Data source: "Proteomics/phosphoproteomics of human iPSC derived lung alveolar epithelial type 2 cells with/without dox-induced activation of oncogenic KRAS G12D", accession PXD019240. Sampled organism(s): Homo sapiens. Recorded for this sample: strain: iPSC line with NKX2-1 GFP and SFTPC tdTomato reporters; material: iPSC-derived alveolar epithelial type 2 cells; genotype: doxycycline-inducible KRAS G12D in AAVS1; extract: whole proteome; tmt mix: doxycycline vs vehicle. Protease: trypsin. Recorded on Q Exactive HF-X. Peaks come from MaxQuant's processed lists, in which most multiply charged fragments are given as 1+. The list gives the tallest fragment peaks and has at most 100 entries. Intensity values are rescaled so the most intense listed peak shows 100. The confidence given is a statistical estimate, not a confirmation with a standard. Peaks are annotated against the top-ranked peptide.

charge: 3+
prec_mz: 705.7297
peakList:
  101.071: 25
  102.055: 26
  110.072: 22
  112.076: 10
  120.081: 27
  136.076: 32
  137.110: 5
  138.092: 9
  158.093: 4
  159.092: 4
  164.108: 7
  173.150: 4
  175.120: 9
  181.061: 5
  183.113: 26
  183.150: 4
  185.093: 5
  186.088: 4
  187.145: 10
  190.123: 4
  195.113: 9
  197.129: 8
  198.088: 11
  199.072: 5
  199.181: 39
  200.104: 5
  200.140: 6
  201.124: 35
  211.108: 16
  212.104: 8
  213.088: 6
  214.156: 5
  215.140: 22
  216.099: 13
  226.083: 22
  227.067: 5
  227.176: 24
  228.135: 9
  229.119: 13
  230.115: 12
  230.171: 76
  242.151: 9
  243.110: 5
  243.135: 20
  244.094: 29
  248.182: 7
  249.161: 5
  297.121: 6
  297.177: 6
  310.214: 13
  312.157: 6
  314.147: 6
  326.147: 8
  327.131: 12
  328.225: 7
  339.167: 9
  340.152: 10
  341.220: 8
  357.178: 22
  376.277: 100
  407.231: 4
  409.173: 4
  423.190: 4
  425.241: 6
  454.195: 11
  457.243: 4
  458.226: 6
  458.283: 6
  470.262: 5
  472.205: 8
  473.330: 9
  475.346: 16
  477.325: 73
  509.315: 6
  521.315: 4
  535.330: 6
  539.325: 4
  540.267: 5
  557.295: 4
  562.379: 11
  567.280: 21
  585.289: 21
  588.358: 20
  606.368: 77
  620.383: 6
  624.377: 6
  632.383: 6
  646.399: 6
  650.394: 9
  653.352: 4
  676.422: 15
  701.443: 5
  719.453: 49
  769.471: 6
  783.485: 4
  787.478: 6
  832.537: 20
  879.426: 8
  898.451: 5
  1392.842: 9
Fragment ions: immonium Q 101.071; a1 102.055; a2 201.124; b2-18 211.108; b2 229.119; tag ion 230.171; internal ENL-18 339.167; b3-18 340.152; internal NLI 341.220; internal ENL 357.178; y1 376.277; b4-18 454.195; internal NTQL 457.243; internal LENT 458.226; internal ENLI 470.262; b4 472.205; y2 477.325; a5 557.295; b5-18 567.280; b5 585.289; y3-18 588.358; y3 606.368; y4-18 701.443; y4 719.453; y5 832.537
Rank 1: EVENLILENTQLLETK[+229.1629]
Estimated confidence: near certain
Next best: -
Formula: C90[13C]4H160N21[15N]O32
Cleavages seen: 8 of 15
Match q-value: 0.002
Protein: C-Jun-amino-terminal kinase-interacting protein 4 (SPAG9, O60271)
Location: 409-424
Species: Homo sapiens
Precursor neutral mass: 2114.167 Da
Residues the ladder does not order: E1-V2, E3-N4, I6-Q11